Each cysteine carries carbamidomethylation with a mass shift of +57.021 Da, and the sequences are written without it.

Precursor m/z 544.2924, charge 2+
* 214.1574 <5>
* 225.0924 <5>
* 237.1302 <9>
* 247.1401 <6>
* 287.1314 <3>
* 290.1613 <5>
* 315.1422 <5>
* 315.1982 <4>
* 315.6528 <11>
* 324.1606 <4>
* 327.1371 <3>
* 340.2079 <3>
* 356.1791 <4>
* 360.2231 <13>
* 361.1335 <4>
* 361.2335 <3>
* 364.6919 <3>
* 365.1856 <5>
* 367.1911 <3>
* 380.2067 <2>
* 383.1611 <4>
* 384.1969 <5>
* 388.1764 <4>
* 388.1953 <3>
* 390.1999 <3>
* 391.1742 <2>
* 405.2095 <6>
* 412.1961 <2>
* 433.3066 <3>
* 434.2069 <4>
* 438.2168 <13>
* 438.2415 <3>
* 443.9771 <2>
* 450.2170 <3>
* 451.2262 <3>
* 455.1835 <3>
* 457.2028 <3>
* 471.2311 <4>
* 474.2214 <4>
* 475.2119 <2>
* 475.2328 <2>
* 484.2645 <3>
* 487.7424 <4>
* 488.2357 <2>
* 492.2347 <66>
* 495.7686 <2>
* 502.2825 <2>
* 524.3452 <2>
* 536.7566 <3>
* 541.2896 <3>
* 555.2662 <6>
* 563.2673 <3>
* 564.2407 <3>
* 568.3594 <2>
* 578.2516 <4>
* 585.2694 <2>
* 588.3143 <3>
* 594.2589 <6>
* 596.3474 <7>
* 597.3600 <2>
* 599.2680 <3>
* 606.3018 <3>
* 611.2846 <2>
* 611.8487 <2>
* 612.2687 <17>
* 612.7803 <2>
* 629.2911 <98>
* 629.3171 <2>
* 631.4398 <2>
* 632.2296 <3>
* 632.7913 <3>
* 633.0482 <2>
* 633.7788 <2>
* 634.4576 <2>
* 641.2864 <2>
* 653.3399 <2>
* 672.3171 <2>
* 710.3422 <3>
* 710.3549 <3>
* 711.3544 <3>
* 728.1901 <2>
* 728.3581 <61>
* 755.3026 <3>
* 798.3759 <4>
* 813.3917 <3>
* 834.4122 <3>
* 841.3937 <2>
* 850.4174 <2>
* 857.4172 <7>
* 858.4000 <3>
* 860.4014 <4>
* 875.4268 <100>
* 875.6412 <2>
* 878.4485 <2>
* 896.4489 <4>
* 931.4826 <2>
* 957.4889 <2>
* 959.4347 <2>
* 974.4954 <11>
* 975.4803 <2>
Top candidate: LVFVHSTER (confident, 99%)
Chemical formula: C49H78N14O14 | Error: -11.0 ppm | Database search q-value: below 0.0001 | Precursor neutral mass: 1086.570 Da | Order not shown by the fragments: S6-R9
Fragment assignments: 492.2347 -> y4, 629.2911 -> y5 +H, 728.3581 -> y6 +V, 875.4268 -> y7 +F, 438.2168 -> y7++, 974.4954 -> y8 +V, 360.2231 -> b3 +LVF, 596.3474 -> b5 +VH, 287.1314 -> y2-NH3, 388.1764 -> y3-NH3, 474.2214 -> y4-H2O, 475.2119 -> y4-NH3, 611.2846 -> y5-H2O, 612.2687 -> y5-NH3, 710.3549 -> y6-H2O, 857.4172 -> y7-H2O, 858.4000 -> y7-NH3, 237.1302 -> internal VH, 247.1401 -> internal VF, 324.1606 -> internal VHS, 384.1969 -> internal FVH, 455.1835 -> internal HSTE, 471.2311 -> internal FVHS

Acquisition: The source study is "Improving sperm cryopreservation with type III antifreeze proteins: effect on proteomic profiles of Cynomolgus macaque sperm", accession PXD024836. Experimental condition: organism: Macaca fascicularis; material: sperm. Digestion was done with trypsin. Instrument used: timsTOF Pro.